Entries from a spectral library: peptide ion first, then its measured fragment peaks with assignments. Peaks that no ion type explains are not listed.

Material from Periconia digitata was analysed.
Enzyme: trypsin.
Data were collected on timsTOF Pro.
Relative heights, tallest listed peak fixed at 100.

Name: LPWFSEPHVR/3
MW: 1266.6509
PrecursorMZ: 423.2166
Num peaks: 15
284.134 8 internal PW
411.242 10 y3
431.203 4 internal PWF
508.293 53 y4
518.234 6 internal PWFS
520.750 9 y8-17(2+)
619.328 6 y5-18
637.336 16 y5
647.274 3 internal PWFSE
707.344 14 y6-17
724.370 100 y6
853.428 3 y7-18
871.436 75 y7
1057.511 32 y8
1154.558 33 y9
Assignment confidence: high

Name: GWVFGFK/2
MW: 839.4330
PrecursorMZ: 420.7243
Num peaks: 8
244.108 3 b2
304.162 4 internal VFG
343.173 3 b3
351.199 10 y3
451.233 1 internal VFGF
498.266 53 y4
597.336 100 y5
783.415 1 y6
Assignment confidence: fairly high

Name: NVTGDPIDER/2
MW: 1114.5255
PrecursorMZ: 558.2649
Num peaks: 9
304.158 2 y2
315.160 2 b3
487.211 1 b5
629.320 41 y5
744.345 8 y6
801.366 35 y7
884.408 4 y8-18
902.416 100 y8
1001.486 2 y9
Assignment confidence: high

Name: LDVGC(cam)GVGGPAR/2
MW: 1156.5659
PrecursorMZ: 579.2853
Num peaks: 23
229.114 6 b2
343.203 5 y3
383.203 3 y4-17
385.214 5 b4
400.225 6 y4
440.219 5 y5-17
457.248 35 y5
465.226 14 y10(2+)
517.240 3 a5
522.744 6 y11(2+)
545.234 5 b5
556.310 5 y6
570.277 7 parent-18(2+)
602.257 3 b6
613.334 45 y7
673.331 3 a7
701.324 4 b7
758.341 2 b8
773.365 44 y8
830.388 100 y9
929.456 34 y10
1044.487 12 y11
1157.564 51 parent
Assignment confidence: high